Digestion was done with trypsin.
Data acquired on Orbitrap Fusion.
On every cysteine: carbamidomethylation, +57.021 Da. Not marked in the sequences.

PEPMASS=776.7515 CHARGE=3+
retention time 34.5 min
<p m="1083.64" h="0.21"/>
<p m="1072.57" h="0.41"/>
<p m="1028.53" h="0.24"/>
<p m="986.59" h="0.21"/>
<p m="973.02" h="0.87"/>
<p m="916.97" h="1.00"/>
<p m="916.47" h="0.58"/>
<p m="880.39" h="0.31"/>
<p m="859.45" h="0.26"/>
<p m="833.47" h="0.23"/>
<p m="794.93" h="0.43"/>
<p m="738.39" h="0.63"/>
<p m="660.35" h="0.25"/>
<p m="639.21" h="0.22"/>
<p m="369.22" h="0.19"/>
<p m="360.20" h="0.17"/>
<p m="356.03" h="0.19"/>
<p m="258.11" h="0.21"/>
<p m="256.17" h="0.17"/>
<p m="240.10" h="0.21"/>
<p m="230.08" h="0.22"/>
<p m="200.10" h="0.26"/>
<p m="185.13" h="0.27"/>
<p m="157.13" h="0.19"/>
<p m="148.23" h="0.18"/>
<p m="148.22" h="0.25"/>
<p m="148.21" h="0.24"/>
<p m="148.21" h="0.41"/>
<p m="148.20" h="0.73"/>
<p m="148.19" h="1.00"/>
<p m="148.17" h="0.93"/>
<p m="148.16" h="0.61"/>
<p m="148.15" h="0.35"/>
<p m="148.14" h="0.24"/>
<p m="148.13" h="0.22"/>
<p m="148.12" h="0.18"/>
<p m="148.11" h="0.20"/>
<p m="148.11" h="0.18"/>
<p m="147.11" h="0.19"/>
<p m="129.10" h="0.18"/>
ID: LAAQLNELGVVSGNEPPNRPPR
Posterior probability: 90%
Mods: none
Theoretical neutral mass: 2327.2346 Da
Precursor mass error: -0.8 ppm
Matched intensity: 42%
Backbone bonds with an ion: 10 of 21
Neutral mass: 2327.233 Da
Annotated peaks:
a2	157.13
b2	185.13
b3	256.17
y6-NH3 2+	360.20
y3	369.22
y12 2+	660.35
y14 2+	738.39
y15 2+	794.93
y7	833.47
y16 2+	859.45
y17 2+	916.47
y17 2+ 13C	916.97
y18 2+	973.02
y19-NH3 2+	1028.53
y20 2+	1072.57